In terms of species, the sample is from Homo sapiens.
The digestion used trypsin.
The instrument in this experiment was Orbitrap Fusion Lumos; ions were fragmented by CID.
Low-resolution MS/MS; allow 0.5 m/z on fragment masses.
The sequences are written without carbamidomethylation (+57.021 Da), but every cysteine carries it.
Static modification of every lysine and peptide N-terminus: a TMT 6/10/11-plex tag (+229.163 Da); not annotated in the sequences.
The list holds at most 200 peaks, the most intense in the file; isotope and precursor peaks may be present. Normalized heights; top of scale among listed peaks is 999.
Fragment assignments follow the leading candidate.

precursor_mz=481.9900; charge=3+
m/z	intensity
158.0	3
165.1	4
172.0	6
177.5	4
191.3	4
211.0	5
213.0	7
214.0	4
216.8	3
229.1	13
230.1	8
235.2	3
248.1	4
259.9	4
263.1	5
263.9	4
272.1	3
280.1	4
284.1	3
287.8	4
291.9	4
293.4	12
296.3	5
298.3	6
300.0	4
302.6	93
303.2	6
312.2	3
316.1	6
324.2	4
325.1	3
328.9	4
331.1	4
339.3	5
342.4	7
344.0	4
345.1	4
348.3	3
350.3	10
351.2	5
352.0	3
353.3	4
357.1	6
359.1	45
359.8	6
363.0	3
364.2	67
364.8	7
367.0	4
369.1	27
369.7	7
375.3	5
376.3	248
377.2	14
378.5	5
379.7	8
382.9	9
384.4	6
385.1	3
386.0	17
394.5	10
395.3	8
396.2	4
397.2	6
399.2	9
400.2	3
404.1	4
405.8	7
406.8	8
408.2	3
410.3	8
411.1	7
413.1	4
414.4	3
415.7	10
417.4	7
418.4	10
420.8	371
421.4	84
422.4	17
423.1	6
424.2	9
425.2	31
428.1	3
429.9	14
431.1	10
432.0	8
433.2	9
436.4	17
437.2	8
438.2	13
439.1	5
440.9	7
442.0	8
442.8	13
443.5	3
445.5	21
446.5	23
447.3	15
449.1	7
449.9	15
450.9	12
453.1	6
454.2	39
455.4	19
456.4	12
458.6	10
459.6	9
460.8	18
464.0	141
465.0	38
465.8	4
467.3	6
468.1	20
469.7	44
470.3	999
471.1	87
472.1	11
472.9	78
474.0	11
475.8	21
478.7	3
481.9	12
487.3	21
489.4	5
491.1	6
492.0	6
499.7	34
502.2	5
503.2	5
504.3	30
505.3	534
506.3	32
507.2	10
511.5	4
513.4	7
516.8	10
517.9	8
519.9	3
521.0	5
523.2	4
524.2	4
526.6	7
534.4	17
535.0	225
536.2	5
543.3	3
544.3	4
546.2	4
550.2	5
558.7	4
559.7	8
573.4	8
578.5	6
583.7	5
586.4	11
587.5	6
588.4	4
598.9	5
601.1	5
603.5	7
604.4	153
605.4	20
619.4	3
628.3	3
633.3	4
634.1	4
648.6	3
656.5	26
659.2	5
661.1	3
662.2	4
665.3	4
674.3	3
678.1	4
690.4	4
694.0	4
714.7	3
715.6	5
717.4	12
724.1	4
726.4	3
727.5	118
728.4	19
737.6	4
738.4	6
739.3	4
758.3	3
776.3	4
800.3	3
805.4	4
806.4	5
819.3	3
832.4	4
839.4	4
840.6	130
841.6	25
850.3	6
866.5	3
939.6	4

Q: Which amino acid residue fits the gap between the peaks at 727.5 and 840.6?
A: Observed difference: 113.1. Matching residue: leucine or isoleucine (L/I). Residue mass: 113.1.

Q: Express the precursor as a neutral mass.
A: 1442.948 Da, obtained as 3 × (m/z − 1.00728).

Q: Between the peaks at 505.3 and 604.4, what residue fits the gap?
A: The spacing comes out at 99.1. That corresponds to valine (V), residue mass 99.1.

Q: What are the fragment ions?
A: 376.3 y1+, 505.3 y2+, 604.4 y3+, 302.6 y3++, 656.5 b4+, 727.5 b5+, 364.2 b5++, 840.6 b6+, 420.8 b6++, 470.3 b7++, 535.0 b8++, 487.3 y2-H2O+, 377.2 y1+ M+1, 506.3 y2+ M+1, 605.4 y3+ M+1, 728.4 b5+ M+1, 841.6 b6+ M+1

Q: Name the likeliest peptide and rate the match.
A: {"SILLALVEK": "99%"}